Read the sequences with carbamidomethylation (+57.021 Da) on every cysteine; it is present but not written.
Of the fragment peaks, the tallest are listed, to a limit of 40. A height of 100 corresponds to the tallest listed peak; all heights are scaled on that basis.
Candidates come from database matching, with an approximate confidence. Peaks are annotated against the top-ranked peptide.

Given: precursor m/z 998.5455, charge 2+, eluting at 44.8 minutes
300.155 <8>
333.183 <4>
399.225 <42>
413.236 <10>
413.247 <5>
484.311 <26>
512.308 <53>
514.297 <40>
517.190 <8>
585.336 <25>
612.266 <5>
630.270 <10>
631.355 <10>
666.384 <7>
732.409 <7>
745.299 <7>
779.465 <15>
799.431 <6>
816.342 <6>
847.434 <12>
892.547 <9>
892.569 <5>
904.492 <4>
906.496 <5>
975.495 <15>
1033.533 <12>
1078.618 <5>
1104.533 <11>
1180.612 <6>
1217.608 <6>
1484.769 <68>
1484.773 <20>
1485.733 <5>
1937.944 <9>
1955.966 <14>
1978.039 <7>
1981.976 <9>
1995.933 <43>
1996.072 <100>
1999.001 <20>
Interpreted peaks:
  333.183 y3+
  631.355 y7+
  847.434 y9+
  975.495 y11+
  1104.533 y12+
  1217.608 y13+
  1484.769 y16+
  799.431 y17++
  399.225 b4+
  512.308 b5+
  666.384 b7+
  779.465 b8+
  892.547 b9+
  1078.618 b11+
  484.311 a5+
  1996.072 p+
  300.155 internal LAD
Interpretation: VLADIPGLIEGASEGAGLGTR
Confidence in the match: 0.90
Modified residues: none
Molecular formula: C86H146N24O30
Calculated monoisotopic mass: 1995.0637 Da
Precursor error: +6.4 ppm
Share of listed intensity explained: 58%
Protein match: GTPase Obg/CgtA (cgtA, B8GYI7)
Organism: Caulobacter vibrioides
Termini: one end was not made by the enzyme

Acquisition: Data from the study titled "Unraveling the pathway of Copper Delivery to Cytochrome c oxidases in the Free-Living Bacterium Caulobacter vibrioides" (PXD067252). Sample species: Caulobacter vibrioides NA1000. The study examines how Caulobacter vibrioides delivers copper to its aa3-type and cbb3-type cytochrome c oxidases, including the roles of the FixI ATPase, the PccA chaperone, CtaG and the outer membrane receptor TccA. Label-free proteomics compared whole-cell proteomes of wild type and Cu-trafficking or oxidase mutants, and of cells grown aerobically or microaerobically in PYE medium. Sample details: strain: NA1000; material: whole cells. Cleavage enzyme: trypsin. Spectra from timsTOF Pro.